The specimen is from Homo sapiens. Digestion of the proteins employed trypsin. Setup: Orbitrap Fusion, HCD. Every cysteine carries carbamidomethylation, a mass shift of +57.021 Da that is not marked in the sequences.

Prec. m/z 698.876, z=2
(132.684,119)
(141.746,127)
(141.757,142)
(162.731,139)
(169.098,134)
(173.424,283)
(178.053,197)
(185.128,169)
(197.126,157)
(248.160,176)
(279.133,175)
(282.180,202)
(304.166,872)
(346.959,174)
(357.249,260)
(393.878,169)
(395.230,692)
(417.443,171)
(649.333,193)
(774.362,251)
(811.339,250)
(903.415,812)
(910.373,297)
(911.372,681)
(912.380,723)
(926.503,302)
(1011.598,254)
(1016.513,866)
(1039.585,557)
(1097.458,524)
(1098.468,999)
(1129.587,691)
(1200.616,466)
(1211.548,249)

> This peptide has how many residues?
The peptide has 12 residues.

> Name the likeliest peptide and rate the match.
VPALLENQVEER
Confidence: 0.99

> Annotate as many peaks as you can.
* 197.126 = b2
* 282.180 = int. PAL
* 304.166 = y2
* 649.333 = y11^2+
* 774.362 = y6
* 903.415 = y7
* 1016.513 = y8
* 1129.587 = y9
* 1200.616 = y10

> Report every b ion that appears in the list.
b2.

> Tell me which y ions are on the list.
y2, y6, y7, y8, y9, y10 and y11.

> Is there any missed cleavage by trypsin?
No.